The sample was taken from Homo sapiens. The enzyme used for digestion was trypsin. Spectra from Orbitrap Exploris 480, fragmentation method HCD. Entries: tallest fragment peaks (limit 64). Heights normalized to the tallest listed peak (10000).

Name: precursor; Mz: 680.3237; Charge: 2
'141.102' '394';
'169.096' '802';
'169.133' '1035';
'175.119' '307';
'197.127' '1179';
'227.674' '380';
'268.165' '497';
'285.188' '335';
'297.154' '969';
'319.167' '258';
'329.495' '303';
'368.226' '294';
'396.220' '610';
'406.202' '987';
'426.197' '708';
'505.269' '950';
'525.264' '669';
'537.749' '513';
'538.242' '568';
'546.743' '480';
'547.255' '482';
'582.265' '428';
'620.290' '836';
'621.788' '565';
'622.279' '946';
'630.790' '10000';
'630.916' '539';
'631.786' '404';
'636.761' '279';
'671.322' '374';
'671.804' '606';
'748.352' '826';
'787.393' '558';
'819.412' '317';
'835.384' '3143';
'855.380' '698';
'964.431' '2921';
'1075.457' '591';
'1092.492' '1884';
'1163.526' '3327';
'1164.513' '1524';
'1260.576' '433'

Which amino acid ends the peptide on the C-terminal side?
R (arginine).

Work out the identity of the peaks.
175.119: y1 +R, 319.167: y3 +GS, 406.202: y4 +S, 505.269: y5 +V, 620.290: y6 +D, 748.352: y7 +Q, 835.384: y8 +S, 964.431: y9 +E, 1092.492: y10 +Q, 546.743: y10^2+, 1163.526: y11 +A, 582.265: y11^2+, 1260.576: y12 +P, 630.790: y12^2+, 197.127: b2 +VP, 268.165: b3 +A, 396.220: b4 +Q, 525.264: b5 +E, 855.380: b8 +SQD, 1075.457: y10-17, 537.749: y10-18^2+, 621.788: y12-18^2+, 622.279: y12-17^2+, 169.133: a2, 368.226: a4, 671.322: prec-18^2+, 671.804: prec-17^2+, 141.102: internal-PA-28, 169.096: internal-PA, 297.154: internal-PAQ, 426.197: internal-PAQE

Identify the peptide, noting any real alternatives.
VPAQESQDVSGSR (99%)

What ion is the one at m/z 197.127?
m/z 197.127 represents b2, namely the first 2 residues (VP), charge 1+.

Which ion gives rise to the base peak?
The m/z 630.790 peak is y12^2+, meaning the last 12 residues (PAQESQDVSGSR), charge 2+.